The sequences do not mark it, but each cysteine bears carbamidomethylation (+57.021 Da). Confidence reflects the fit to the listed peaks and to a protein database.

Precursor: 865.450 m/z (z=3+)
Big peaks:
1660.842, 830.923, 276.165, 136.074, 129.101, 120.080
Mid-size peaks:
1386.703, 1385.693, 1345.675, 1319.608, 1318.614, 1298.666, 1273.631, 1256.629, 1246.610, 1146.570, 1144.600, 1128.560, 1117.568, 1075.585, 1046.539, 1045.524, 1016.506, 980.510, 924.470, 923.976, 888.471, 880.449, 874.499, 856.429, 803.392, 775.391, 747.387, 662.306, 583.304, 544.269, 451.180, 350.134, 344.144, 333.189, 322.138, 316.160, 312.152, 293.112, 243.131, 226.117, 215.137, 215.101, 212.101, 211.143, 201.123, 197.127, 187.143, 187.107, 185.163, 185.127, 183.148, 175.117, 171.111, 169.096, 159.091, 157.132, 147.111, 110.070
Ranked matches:
#1 IATGYELSVPAFVEAGDKIEIDTR | 99%
Modifications: none; Calculated monoisotopic mass: 2593.3275 Da; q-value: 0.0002; Order not shown by the fragments: I1-A2, T3-E6, P10-F12, G16-D17, K18-D22
Annotated peaks: 120.080 (immonium F); 136.074 (immonium Y); 157.132 (a(2)); 169.096 (int. PA); 175.117 (y(1)); 185.127 (b(2)); 187.107 (int. SV); 197.127 (int. VP); 201.123 (int. LS); 215.137 (int. EL-CO); 243.131 (int. EL); 276.165 (y(2)); 293.112 (int. YE); 316.160 (int. PAF); 322.138 (int. TGY); 350.134 (int. GYE); 451.180 (int. TGYE); 544.269 (int. PAFVE); 830.923 (y(15)++); 874.499 (y(7)); 880.449 (y(16)++); 923.976 (y(17)++); 924.470 (y(17)++ M+1); 980.510 (y(18)++); 1046.539 (y(9)); 1117.568 (y(10)); 1146.570 (y(21)-NH3++); 1246.610 (y(11)); 1345.675 (y(12)); 1660.842 (y(15))
Probably mixed in: DVELEQQLLEEAWK, 2+, precursor 865.44. Ions: 147.111 (y(1)); 215.101 (b(2)); 333.189 (y(2)); 344.144 (b(3)); 662.306 (y(5)); 775.391 (y(6)); 888.471 (y(7)); 1273.631 (y(10))

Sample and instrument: Conditions of this sample: organism: human gut metagenome; material: feces (ex vivo cultured gut microbiota). Protease for the digest: trypsin. MS2 spectra: HCD, acquired on Orbitrap Exploris 480.